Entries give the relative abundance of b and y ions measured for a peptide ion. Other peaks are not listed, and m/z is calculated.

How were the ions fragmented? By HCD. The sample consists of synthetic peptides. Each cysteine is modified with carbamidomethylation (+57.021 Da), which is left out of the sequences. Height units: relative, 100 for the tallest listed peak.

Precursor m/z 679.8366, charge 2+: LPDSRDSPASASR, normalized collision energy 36
* 175.119:12 (y1)
* 211.144:1 (b2)
* 262.151:3 (y2)
* 333.188:1 (y3)
* 420.220:2 (y4)
* 473.739:1 (y9^2)
* 517.255:100 (y10^2)
* 569.304:2 (b5)
* 574.768:12 (y11^2)
* 588.310:11 (y6)
* 623.295:8 (y12^2)
* 675.342:21 (y7)
* 684.331:8 (b6)
* 771.363:2 (b7)
* 790.369:10 (y8)
* 939.453:2 (b9)
* 1026.485:2 (b10)
* 1097.522:2 (b11)
* 1184.554:2 (b12)

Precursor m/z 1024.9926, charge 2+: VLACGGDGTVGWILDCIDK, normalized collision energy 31
* 147.113:9 (y1)
* 213.160:61 (b2)
* 262.140:24 (y2)
* 284.197:27 (b3)
* 375.224:10 (y3)
* 444.228:7 (b4)
* 501.249:3 (b5)
* 535.254:50 (y4)
* 558.270:2 (b6)
* 650.281:53 (y5)
* 673.297:8 (b7)
* 730.319:7 (b8)
* 763.365:74 (y6)
* 803.383:3 (y15^2)
* 831.367:5 (b9)
* 876.450:55 (y7)
* 883.398:4 (y16^2)
* 918.916:3 (y17^2)
* 930.435:4 (b10)
* 975.458:1 (y18^2)
* 987.456:4 (b11)
* 1062.529:21 (y8)
* 1119.550:100 (y9)
* 1173.536:4 (b12)
* 1218.619:37 (y10)
* 1286.620:3 (b13)
* 1319.666:10 (y11)
* 1376.688:31 (y12)
* 1491.715:9 (y13)
* 1548.736:13 (y14)
* 1605.758:32 (y15)
* 1765.788:7 (y16)
* 1836.825:7 (y17)

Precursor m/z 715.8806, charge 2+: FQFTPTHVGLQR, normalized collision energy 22
* 175.119:8 (y1)
* 276.134:72 (b2)
* 303.178:4 (y2)
* 416.262:1 (y3)
* 423.203:26 (b3)
* 454.259:11 (y8^2)
* 473.283:22 (y4)
* 504.783:19 (y9^2)
* 524.250:34 (b4)
* 572.352:10 (y5)
* 578.317:50 (y10^2)
* 642.346:11 (y11^2)
* 709.410:9 (y6)
* 722.351:2 (b6)
* 810.458:3 (y7)
* 859.410:5 (b7)
* 907.511:100 (y8)
* 958.478:12 (b8)
* 1008.559:27 (y9)
* 1128.584:3 (b10)
* 1155.627:42 (y10)
* 1256.642:3 (b11)

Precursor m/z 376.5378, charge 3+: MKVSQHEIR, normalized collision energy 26
* 175.119:14 (y1)
* 260.143:8 (b2)
* 277.656:20 (y4^2)
* 288.203:26 (y2)
* 341.685:4 (y5^2)
* 356.184:4 (b6^2)
* 359.211:4 (b3)
* 385.201:50 (y6^2)
* 417.246:25 (y3)
* 434.735:100 (y7^2)
* 498.783:83 (y8^2)
* 554.305:30 (y4)
* 682.363:11 (y5)
* 769.395:40 (y6)
* 868.464:12 (y7)

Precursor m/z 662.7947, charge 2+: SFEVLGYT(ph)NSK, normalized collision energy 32
* 147.113:42 (y1)
* 235.108:100 (b2)
* 348.188:25 (y3)
* 364.150:93 (b3)
* 463.219:19 (b4)
* 749.287:46 (y6)
* 862.371:49 (y7)
* 961.439:16 (y8)

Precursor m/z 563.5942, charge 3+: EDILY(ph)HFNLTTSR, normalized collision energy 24
* 175.119:1 (y1)
* 232.627:2 (y4^2)
* 245.077:12 (b2)
* 289.169:2 (y5^2)
* 358.161:4 (b3)
* 363.199:13 (y3)
* 464.246:23 (y4)
* 488.254:6 (y8^2)
* 577.330:7 (y5)
* 609.769:80 (y9^2)
* 666.311:100 (y10^2)
* 691.373:3 (y6)
* 722.853:30 (y11^2)
* 780.366:7 (y12^2)
* 838.442:2 (y7)
* 975.501:2 (y8)

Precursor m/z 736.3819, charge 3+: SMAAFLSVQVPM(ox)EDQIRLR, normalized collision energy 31
* 175.119:21 (y1)
* 219.080:53 (b2)
* 288.203:2 (y2)
* 290.117:66 (b3)
* 361.154:30 (b4)
* 508.222:11 (b5)
* 587.306:32 (y9^2)
* 621.307:2 (b6)
* 636.840:16 (y10^2)
* 685.447:20 (y5)
* 700.869:29 (y11^2)
* 708.339:6 (b7)
* 750.404:34 (y12^2)
* 793.920:100 (y13^2)
* 800.474:6 (y6)
* 850.462:73 (y14^2)
* 923.996:59 (y15^2)
* 959.514:34 (y16^2)
* 995.033:34 (y17^2)
* 1060.553:3 (y18^2)
* 1173.604:9 (y9)

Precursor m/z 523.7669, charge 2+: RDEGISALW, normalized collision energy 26
* 205.097:94 (y1)
* 318.181:23 (y2)
* 329.661:2 (b6^2)
* 365.180:5 (b7^2)
* 421.722:2 (b8^2)
* 476.250:2 (y4)
* 571.283:9 (b5)
* 658.315:7 (b6)
* 729.353:55 (b7)
* 842.437:100 (b8)

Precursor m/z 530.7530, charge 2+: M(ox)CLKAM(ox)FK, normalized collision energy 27
* 147.113:54 (y1)
* 294.181:53 (y2)
* 308.073:97 (b2)
* 377.220:8 (y6^2)
* 384.166:6 (b6^2)
* 421.157:69 (b3)
* 441.217:24 (y3)
* 457.235:40 (y7^2)
* 512.254:94 (y4)
* 549.252:7 (b4)
* 620.289:12 (b5)
* 640.349:96 (y5)
* 753.433:100 (y6)
* 767.325:26 (b6)
* 913.463:26 (y7)
* 914.393:28 (b7)

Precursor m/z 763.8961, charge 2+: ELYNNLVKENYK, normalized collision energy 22
* 147.113:18 (y1)
* 243.134:28 (b2)
* 310.176:15 (y2)
* 406.197:20 (b3)
* 424.219:23 (y3)
* 504.280:9 (y8^2)
* 520.240:19 (b4)
* 553.262:49 (y4)
* 561.301:12 (y9^2)
* 642.833:100 (y10^2)
* 699.375:18 (y11^2)
* 974.531:21 (b8)
* 1007.552:47 (y8)
* 1103.573:11 (b9)
* 1121.595:64 (y9)
* 1284.658:36 (y10)
* 1380.679:10 (b11)

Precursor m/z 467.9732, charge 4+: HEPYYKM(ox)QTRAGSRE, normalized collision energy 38
* 148.060:2 (y1)
* 267.109:100 (b2)
* 338.180:6 (y6^2)
* 364.162:4 (b3)
* 388.704:10 (y7^2)
* 391.194:1 (y3)
* 393.868:2 (y10^3)
* 448.215:10 (y4)
* 452.733:27 (y8^2)
* 519.252:14 (y5)
* 526.251:21 (y9^2)
* 527.225:29 (b4)
* 534.928:2 (y13^3)
* 590.299:11 (y10^2)
* 671.830:6 (y11^2)
* 690.288:5 (b5)
* 753.362:2 (y12^2)